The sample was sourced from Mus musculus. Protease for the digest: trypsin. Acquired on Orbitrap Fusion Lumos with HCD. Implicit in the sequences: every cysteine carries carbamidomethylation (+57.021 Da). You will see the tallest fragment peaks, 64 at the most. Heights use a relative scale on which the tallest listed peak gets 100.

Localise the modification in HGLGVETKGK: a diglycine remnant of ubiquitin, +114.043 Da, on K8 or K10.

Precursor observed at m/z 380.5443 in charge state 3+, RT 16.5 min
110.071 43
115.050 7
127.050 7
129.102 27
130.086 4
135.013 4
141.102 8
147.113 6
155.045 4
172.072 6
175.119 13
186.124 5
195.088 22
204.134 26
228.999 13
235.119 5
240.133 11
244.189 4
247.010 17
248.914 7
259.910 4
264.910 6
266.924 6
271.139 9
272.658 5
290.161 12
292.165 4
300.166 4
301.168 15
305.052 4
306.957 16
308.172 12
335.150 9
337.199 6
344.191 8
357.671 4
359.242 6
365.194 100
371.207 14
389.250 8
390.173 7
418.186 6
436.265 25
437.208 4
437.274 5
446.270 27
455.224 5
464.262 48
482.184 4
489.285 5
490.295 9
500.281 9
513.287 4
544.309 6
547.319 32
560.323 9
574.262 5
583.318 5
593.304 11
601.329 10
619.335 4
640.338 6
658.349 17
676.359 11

The signal assigned to y1 at 147.113 and y2 at 204.134 is compatible with K8 and not with K10. Answer: K8 (HGLGVETK[GG]GK).

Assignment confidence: 99%
Ion assignments: 147.113 (y1); 204.134 (y2); 446.270 (y3); 547.319 (y4); 676.359 (y5); 195.088 (b2); 308.172 (b3); 365.194 (b4); 464.262 (b5); 593.304 (b6); 129.102 (y1-H2O); 130.086 (y1-NH3); 186.124 (y2-H2O); 658.349 (y5-H2O); 290.161 (b3-H2O); 337.199 (a4); 436.265 (a5); 300.166 (int(K[GG]G)); 344.191 (int(TK[GG])); 110.071 (Imm-H)